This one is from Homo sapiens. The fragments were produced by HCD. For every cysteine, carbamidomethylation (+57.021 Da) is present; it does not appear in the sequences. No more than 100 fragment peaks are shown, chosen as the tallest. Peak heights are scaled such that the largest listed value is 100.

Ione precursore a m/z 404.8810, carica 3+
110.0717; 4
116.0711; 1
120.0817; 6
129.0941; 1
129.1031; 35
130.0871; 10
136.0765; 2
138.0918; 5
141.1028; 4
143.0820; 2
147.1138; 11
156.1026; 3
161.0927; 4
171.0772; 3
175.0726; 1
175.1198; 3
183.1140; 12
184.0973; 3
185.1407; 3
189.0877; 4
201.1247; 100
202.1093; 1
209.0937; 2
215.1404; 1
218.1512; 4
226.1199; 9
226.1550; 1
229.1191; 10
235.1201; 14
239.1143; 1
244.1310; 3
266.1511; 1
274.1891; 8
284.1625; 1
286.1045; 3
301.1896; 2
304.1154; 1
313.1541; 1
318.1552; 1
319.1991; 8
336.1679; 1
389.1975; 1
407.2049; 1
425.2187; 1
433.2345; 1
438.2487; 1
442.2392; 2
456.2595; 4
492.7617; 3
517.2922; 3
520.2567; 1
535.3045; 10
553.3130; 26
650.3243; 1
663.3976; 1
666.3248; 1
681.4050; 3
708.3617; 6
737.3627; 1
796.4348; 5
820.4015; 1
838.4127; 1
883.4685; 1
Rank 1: DLTSDKPHTAK (confident)
Formula: C51H85N15O19 | Precursor mass error: +5.4 ppm | Share of listed intensity explained: 75% | Bonds covered: 9 of 10 | Neutral mass: 1211.621 Da
Matched peaks: 147.1138 is y1 +K | 218.1512 is y2 +A | 319.1991 is y3 +T | 456.2595 is y4 +H | 553.3130 is y5 +P | 681.4050 is y6 +K | 796.4348 is y7 +D | 883.4685 is y8 +S | 442.2392 is y8(2+) | 492.7617 is y9(2+) +T | 229.1191 is b2 +DL | 129.1031 is y1-H2O | 130.0871 is y1-NH3 | 301.1896 is y3-H2O | 438.2487 is y4-H2O | 535.3045 is y5-H2O | 663.3976 is y6-H2O | 433.2345 is y8-H2O(2+) | 201.1247 is a2 | 161.0927 is int. TS-CO | 171.0772 is int. TS-H2O | 189.0877 is int. TS | 215.1404 is int. LT | 226.1550 is int. KP | 235.1201 is int. PH | 239.1143 is int. HT | 244.1310 is int. DK | 286.1045 is int. TSD-H2O | 304.1154 is int. TSD | 318.1552 is int. PHT-H2O | 336.1679 is int. PHT | 407.2049 is int. PHTA | 110.0717 is imm H